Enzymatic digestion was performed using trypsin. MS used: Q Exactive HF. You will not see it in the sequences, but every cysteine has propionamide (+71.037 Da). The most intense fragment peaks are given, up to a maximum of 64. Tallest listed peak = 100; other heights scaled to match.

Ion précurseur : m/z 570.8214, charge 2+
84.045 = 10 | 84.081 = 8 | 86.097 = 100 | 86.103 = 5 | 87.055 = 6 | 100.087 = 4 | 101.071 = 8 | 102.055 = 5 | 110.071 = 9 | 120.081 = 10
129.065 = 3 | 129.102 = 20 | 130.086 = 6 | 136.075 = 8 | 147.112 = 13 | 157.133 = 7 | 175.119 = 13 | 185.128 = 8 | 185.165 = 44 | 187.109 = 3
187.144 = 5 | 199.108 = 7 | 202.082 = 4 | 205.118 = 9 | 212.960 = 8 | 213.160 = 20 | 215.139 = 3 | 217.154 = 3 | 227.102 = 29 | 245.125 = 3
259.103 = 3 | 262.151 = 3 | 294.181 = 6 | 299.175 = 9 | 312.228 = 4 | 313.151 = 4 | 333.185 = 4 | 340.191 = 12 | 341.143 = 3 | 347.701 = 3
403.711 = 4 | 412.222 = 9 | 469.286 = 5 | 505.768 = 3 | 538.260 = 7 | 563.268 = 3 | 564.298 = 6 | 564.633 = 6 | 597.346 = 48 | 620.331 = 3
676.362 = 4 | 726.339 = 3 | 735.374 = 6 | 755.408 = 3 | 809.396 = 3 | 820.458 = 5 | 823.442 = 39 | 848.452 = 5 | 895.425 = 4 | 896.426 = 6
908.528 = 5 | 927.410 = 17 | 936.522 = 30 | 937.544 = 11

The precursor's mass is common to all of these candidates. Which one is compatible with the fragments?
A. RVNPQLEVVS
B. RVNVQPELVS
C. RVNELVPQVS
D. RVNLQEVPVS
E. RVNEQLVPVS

The answer is RVNVQPELVS, option B. The matched b and y ions number 2 for A, 8 for B, 2 for C, 2 for D and 2 for E.

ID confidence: good
What each peak is: 84.045 (Imm-E-H2O), 86.097 (Imm-L/I), 87.055 (Imm-N), 101.071 (Imm-Q), 102.055 (Imm-E), 187.109 (y2-H2O), 205.118 (y2), 299.175 (b5²⁺), 347.701 (b6²⁺), 403.711 (b7-NH3²⁺), 412.222 (b7²⁺), 469.286 (b4), 597.346 (b5), 823.442 (b7), 908.528 (a8), 936.522 (b8)